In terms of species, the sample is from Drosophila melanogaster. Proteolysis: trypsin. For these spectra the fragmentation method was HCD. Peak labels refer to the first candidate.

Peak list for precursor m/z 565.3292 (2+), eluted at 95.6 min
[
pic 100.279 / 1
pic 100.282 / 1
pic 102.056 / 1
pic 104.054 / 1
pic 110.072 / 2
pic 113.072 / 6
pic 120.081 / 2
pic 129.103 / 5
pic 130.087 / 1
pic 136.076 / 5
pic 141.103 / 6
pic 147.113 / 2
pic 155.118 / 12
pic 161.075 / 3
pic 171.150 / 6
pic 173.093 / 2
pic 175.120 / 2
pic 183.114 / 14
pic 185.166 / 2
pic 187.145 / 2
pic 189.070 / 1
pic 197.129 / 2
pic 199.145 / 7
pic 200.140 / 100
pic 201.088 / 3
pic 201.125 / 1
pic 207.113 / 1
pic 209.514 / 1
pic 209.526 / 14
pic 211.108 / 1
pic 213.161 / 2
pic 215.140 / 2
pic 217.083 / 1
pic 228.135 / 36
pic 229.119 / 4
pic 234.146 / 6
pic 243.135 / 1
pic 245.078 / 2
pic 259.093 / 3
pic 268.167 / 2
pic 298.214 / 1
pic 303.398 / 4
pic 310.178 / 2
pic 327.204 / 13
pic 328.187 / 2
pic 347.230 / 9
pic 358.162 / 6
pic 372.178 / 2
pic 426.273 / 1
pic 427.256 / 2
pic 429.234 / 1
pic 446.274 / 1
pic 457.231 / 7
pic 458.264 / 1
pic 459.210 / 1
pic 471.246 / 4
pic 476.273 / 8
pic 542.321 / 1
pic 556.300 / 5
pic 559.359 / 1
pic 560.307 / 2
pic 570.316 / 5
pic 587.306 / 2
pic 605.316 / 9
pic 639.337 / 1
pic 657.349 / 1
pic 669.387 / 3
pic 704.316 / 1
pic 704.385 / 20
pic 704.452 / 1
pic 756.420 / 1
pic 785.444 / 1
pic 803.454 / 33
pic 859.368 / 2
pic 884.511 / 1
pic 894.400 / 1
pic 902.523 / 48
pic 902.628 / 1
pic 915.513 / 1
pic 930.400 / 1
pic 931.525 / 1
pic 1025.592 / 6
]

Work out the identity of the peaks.
y(1) +K: 147.113
y(2) +S: 234.146
y(3) +L: 347.230
y(4) +E: 476.273
y(5) +E: 605.316
y(6) +V: 704.385
y(7) +V: 803.454
y(8) +V: 902.523
b(2) +NI: 228.135
b(3) +V: 327.204
b(4) +V: 426.273
y(1)-H2O: 129.103
y(1)-NH3: 130.087
y(4)-H2O: 458.264
y(5)-H2O: 587.306
y(7)-H2O: 785.444
y(8)-H2O: 884.511
b(2)-NH3: 211.108
b(3)-NH3: 310.178
a(2): 200.140
int VV-CO: 171.150
int LS-H2O: 183.114
int IV-CO: 185.166
int VV: 199.145
int LS: 201.125
int IV: 213.161
int EL-CO: 215.140
int VE: 229.119
int EL: 243.135
int EE: 259.093
int VVV: 298.214
int VVE: 328.187
int VEE: 358.162
int EEL: 372.178
int VVVE: 427.256
int VVEE: 457.231
int EELS: 459.210
int VEEL: 471.246
imm E: 102.056

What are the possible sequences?
NIVVVEELSK (prob. 0.99)